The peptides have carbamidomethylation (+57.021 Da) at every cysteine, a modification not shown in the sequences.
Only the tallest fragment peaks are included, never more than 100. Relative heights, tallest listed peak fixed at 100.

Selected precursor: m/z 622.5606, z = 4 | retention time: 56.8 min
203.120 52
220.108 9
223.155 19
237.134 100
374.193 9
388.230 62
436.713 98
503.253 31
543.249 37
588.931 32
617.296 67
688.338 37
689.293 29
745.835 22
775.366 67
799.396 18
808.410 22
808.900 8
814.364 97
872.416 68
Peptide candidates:
#1 MVEGSRKPSVPTTSASPSANDAAAR [0.90]
Modified residues: none
Share of listed intensity explained: 59%
Neutral mass: 2486.213 Da
Fragment assignments:
- 203.12: a2
- 388.23: y4
- 436.71: y9 2+
- 503.25: y5
- 617.30: y6
- 688.34: y7
- 775.37: y8
- 799.40: b16-H2O 2+
- 808.41: b16 2+
- 872.42: y9

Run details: The analysed material came from Pseudomonas putida KT2440. Sample conditions: strain: PaW85 (KT2440 isogenic); material: whole cells; genotype: rluA deletion; medium: M9 glucose + casamino acids; time: mid-log phase. Enzyme used for proteolysis: trypsin. The instrument was LTQ Orbitrap XL.